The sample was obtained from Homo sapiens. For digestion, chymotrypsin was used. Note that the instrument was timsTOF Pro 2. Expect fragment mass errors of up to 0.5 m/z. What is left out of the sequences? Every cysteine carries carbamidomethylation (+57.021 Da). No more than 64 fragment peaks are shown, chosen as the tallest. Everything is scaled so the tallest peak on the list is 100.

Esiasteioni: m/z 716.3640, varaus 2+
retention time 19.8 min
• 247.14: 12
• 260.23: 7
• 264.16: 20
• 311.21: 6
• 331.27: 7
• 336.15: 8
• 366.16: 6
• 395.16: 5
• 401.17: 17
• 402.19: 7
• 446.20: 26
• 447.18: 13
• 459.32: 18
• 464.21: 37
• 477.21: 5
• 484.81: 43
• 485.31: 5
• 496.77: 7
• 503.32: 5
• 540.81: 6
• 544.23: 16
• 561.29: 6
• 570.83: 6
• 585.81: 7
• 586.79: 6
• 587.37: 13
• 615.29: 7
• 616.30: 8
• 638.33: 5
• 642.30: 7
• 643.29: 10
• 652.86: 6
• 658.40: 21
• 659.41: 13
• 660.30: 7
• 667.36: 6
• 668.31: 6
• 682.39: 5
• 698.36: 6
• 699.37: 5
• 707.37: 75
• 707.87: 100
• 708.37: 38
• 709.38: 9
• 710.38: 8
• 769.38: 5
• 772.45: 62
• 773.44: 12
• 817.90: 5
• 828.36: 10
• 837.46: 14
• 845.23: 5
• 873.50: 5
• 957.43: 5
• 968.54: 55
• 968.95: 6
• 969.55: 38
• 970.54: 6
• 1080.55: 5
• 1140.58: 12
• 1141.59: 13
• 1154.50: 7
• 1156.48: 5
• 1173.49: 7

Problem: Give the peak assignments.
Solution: 260.23 is y2+ +KL, 331.27 is y3+ +A, 459.32 is y4+ +Q, 587.37 is y5+ +Q, 658.40 is y6+ +A, 772.45 is y7+ +N, 968.54 is y9+ +PV, 484.81 is y9++, 1140.58 is y11+ +GD, 570.83 is y11++, 464.21 is b4+, 561.29 is b5+ +P, 660.30 is b6+ +V, 446.20 is b4-H2O+, 544.23 is b5-NH3+, 642.30 is b6-H2O+, 643.29 is b6-NH3+, 828.36 is b8-NH3+, 1154.50 is b11-H2O+, 264.16 is a2+, 707.37 is parent-H2O++, 773.44 is y7+ M+1

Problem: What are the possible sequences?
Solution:
1. QYGDPVNAQQAKL (prob. 99%)

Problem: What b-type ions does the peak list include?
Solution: b4, b5 and b6.

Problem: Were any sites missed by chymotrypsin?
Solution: Yes; the enzyme missed 1, after Y2.